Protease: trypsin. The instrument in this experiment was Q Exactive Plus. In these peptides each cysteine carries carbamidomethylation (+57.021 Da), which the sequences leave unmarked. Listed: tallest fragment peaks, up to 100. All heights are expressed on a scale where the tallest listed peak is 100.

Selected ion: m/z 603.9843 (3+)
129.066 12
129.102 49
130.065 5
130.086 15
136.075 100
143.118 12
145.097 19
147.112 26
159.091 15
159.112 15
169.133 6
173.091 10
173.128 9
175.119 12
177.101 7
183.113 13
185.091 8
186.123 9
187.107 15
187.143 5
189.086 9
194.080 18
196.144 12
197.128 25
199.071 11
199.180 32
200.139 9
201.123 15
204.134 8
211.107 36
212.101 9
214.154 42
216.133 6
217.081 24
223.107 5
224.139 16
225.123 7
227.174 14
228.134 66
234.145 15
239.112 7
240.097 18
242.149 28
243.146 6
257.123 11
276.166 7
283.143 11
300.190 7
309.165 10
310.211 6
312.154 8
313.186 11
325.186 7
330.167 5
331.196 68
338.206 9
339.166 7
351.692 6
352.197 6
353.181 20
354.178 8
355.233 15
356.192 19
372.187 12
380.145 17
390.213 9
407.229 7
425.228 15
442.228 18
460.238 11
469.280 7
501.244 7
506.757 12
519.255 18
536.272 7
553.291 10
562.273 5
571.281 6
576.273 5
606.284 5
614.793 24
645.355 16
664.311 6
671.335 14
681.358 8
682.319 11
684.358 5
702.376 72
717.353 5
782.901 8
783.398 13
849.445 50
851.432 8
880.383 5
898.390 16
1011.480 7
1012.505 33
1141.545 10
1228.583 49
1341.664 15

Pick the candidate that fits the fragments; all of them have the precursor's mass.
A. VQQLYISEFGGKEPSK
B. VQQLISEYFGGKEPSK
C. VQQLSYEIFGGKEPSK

B (VQQLISEYFGGKEPSK).

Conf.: 99%
Interpreted peaks:
136.08  Imm-Y
702.38  y(7)
331.20  y(3)
228.13  b(2)
849.45  y(8)
1228.58  y(11)
129.10  y(1)-18
214.15  internal QL-28
211.11  b(2)-17
1012.51  y(9)
199.18  internal LI-28
242.15  internal QL
147.11  y(1)
614.79  y(11)^2+
217.08  internal SE
356.19  b(3)
442.23  y(4)-18
380.15  internal SEY
645.36  y(6)
355.23  internal QLI
1341.66  y(12)
234.15  y(2)
201.12  internal IS
130.09  y(1)-17
425.23  y(8)^2+
671.34  y(12)^2+
227.17  internal LI
183.11  internal IS-18
783.40  y(14)-17^2+
372.19  internal GGKE
506.76  y(9)^2+
257.12  internal QQ
460.24  y(4)
313.19  y(3)-18
199.07  internal SE-18
1141.55  y(10)
173.13  internal IS-28
189.09  internal SE-28
200.14  a(2)
186.12  internal GK
390.21  internal FGGK
312.15  internal ISE-18
782.90  y(14)-18^2+
185.09  internal PS
469.28  b(4)
339.17  b(3)-17
351.69  y(7)^2+
571.28  y(10)^2+
216.13  y(2)-18
243.15  internal GGK
606.28  y(11)-17^2+
562.27  y(10)-18^2+
330.17  internal ISE